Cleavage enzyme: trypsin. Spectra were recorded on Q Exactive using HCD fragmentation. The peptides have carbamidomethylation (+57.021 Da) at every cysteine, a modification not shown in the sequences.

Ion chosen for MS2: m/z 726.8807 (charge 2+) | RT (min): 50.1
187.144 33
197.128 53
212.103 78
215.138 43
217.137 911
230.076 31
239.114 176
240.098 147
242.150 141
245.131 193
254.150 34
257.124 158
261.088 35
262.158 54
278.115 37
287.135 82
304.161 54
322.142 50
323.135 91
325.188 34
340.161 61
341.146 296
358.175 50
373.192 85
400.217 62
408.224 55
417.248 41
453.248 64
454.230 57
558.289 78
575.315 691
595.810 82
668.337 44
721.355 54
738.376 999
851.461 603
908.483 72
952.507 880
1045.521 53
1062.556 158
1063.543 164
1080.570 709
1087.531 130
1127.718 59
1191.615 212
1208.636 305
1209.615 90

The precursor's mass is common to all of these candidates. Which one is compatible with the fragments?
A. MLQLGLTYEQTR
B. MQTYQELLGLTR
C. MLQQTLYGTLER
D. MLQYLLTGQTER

Candidate C. Per candidate, the matched b and y ions number 4 for A, 0 for B, 10 for C and 5 for D.

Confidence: 99%
Peak identities: 304.161 = y2 +ER; 417.248 = y3 +L; 575.315 = y5 +GT; 738.376 = y6 +Y; 851.461 = y7 +L; 952.507 = y8 +T; 1080.570 = y9 +Q; 1208.636 = y10 +Q; 245.131 = b2 +ML; 373.192 = b3 +Q; 287.135 = y2-NH3; 400.217 = y3-NH3; 558.289 = y5-NH3; 721.355 = y6-NH3; 1062.556 = y9-H2O; 1063.543 = y9-NH3; 1191.615 = y10-NH3; 595.810 = y10-H2O++; 217.137 = a2; 187.144 = int TL-CO; 197.128 = int TL-H2O; 215.138 = int TL; 242.150 = int LQ; 257.124 = int QQ; 322.142 = int YGT; 340.161 = int QQT-H2O; 358.175 = int QQT